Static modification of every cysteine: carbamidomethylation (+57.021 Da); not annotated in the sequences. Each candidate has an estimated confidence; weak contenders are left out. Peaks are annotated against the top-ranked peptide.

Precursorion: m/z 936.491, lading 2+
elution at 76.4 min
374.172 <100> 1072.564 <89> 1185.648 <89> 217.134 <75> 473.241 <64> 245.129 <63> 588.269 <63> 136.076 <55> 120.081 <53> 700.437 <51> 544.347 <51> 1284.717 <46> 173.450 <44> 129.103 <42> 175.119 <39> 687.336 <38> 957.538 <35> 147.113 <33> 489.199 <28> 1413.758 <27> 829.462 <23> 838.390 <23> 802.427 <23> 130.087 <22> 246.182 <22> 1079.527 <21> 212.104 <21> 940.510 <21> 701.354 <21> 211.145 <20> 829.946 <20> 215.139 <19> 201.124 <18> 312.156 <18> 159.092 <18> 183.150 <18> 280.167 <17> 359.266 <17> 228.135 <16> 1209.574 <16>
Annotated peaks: 147.113: y1 +K; 246.182: y2 +V; 359.266: y3 +L; 544.347: y5 +GQ; 700.437: y7 +GV; 957.538: y9 +QE; 1072.564: y10 +D; 1185.648: y11 +L; 1284.717: y12 +V; 1413.758: y13 +E; 312.156: b3 +VDP; 588.269: b5 +FE; 687.336: b6 +V; 129.103: y1-H2O; 130.087: y1-NH3; 940.510: y9-NH3; 217.134: int. PF-CO; 245.129: int. PF; 374.172: int. PFE; 473.241: int. PFEV; 489.199: int. DPFE; 701.354: int. PFEVLD; 120.081: Imm-F
Top candidate: VDPFEVLDQEGVGQLVK, very high
Formula: C84H134N20O28 | Calculated mass: 1870.9676 Da | Share of listed intensity explained: 72% | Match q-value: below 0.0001 | Observed mass: 1870.967 Da

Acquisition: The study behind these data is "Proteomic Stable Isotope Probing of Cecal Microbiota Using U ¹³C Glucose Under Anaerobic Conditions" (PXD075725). The sample: organism: mouse cecal microbiota; treatment: 100% U-13C glucose labelling; medium: deoxygenated M9 medium with 0.3 g/L sodium thioglycolate; setting: anaerobic incubation. Cleaved with trypsin. MS instrument: Orbitrap Fusion Lumos | fragmentation: HCD.